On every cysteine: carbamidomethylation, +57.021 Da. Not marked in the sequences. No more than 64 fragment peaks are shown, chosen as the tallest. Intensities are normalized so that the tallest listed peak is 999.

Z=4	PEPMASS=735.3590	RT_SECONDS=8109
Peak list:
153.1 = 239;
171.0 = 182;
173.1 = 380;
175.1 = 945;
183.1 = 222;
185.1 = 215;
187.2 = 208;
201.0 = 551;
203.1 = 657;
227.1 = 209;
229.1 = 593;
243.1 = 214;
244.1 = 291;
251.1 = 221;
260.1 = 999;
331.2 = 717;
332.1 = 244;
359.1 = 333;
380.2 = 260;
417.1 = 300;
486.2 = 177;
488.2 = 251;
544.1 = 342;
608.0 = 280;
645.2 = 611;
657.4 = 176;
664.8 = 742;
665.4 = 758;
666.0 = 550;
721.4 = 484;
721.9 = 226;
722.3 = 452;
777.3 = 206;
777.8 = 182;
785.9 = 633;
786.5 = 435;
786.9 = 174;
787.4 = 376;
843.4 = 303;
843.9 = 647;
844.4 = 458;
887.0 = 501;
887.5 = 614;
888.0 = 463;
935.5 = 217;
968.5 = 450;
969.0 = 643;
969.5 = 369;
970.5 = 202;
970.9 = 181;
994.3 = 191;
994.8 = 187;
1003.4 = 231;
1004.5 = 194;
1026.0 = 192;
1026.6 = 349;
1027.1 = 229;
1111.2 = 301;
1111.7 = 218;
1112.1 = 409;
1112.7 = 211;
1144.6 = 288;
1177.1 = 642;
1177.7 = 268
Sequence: AMGVPMMGLDYSDEINQVVEVRETVR
Certainty: almost certain
Next best: nothing close
Modifications: none; Theoretical neutral mass: 2937.4034 Da; Mass error: +1.2 ppm; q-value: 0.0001; Precursor neutral mass: 2937.407 Da
Fragment ions: 175.1 is y1, 380.2 is y6++, 608.0 is y10++, 785.9 is y13++, 843.9 is y14++, 887.0 is y15++, 969.0 is y16++, 1111.2 is y19++, 203.1 is b2, 260.1 is b3, 359.1 is b4, 1003.4 is b10, 486.2 is y4-H2O, 185.1 is b2-H2O, 1026.0 is y17++ or b19++

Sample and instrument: Sample from Mus musculus. Digestion protease: trypsin. Fragment m/z values are accurate only to about 0.5.